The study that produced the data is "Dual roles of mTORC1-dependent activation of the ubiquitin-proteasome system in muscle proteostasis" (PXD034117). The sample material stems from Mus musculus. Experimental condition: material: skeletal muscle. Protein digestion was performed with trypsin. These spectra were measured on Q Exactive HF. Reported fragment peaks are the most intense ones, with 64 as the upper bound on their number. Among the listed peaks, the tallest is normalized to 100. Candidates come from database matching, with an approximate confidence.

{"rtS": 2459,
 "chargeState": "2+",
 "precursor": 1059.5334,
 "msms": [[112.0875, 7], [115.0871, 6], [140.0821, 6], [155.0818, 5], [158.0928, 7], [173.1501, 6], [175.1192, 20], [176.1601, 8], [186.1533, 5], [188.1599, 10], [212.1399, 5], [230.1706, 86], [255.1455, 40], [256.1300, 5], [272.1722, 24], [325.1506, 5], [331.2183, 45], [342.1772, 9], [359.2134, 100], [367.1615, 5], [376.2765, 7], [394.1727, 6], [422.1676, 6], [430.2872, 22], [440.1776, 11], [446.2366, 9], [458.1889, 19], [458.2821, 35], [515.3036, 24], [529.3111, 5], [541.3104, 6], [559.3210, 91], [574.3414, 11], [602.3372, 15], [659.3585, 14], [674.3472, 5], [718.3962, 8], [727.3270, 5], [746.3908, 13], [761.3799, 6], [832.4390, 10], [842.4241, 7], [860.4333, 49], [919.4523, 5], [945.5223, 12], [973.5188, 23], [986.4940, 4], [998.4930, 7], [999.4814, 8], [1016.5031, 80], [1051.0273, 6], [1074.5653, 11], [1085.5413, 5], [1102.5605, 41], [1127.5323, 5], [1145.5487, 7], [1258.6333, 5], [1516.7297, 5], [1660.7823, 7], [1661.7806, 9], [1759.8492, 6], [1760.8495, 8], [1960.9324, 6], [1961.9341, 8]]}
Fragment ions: 359.2134 = b1, 559.3210 = y5, 230.1706 = intact tag, 1016.5031 = y10, 860.4333 = b7, 331.2183 = a1, 1102.5605 = b9, 255.1455 = y2-NH3, 458.2821 = b2, 272.1722 = y2, 515.3036 = b3, 973.5188 = b8, 430.2872 = a2, 175.1192 = y1, 458.1889 = int(PGTSD), 602.3372 = b4, 659.3585 = b5, 746.3908 = b6, 945.5223 = a8, 1074.5653 = a9, 574.3414 = a4, 832.4390 = a7, 1661.7806 = y17 13C, 446.2366 = y4, 342.1772 = y3-NH3, 718.3962 = a6, 999.4814 = y10-NH3, 1760.8495 = b16 13C, 112.0875 = imm R-NH3, 158.0928 = y1-NH3, 998.4930 = y10-H2O, 1660.7823 = y17, 842.4241 = b7-H2O, 1145.5487 = y11, 1051.0273 = precursor-NH3++, 1759.8492 = b16, 541.3104 = y5-H2O, 761.3799 = y7, 1085.5413 = b9-NH3, 674.3472 = y6, 1258.6333 = y12, 1127.5323 = y11-H2O, 256.1300 = int(PGT), 1516.7297 = y15, 155.0818 = int(PG), 919.4523 = y9
Leading candidate: [TMT6plex]-EVGSGSNLEPGTSDLSSPR (near certain, 99%)
Modified residues: a TMT 6/10/11-plex tag on the N-terminus; Chemical formula: C84[13C]4H145N24[15N]O35; Calculated monoisotopic mass: 2117.0439 Da; Matched intensity: 89%; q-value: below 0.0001; Species: Mus musculus; Neutral mass: 2117.052 Da